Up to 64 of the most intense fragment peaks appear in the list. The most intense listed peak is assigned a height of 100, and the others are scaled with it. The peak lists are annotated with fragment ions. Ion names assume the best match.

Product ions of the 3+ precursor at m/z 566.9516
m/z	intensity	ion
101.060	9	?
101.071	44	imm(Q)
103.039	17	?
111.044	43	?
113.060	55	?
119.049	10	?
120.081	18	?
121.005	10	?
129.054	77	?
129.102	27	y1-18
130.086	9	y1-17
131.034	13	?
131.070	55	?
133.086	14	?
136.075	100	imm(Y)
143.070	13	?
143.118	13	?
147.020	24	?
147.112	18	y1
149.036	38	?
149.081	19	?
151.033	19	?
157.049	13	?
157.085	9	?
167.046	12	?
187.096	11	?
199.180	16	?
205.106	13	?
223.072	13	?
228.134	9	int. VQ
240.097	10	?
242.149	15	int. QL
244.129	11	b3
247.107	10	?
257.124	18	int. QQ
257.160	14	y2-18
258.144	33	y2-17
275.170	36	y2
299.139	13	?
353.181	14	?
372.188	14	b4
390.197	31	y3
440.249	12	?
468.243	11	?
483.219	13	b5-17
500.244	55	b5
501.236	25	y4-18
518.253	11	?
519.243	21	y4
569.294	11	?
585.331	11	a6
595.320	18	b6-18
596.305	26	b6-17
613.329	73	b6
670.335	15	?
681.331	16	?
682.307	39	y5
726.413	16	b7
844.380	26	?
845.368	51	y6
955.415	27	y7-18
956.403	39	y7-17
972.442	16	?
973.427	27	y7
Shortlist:
1) SGVQQLIQYYQ[+0.9840]DQK, 0.98
Formula: C75H115N19O26
Calculated monoisotopic mass: 1697.8261 Da
Precursor error: +4.1 ppm
Intensity explained: 54%
Bond coverage: 11 of 13
Neutral mass: 1697.833 Da
Residues whose order the peaks leave open: S1-V3

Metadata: Organism(s): Homo sapiens. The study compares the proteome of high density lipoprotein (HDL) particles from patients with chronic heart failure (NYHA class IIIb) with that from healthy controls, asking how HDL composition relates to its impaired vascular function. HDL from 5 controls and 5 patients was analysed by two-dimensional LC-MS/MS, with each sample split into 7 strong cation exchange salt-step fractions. Sample conditions: material: high density lipoprotein (HDL) particles; clinical group: healthy control; fraction: SCX salt step 50 mM; method: 2D SCX/RP LC-MS/MS, Q Exactive. Enzyme: trypsin. Dissociation method: HCD.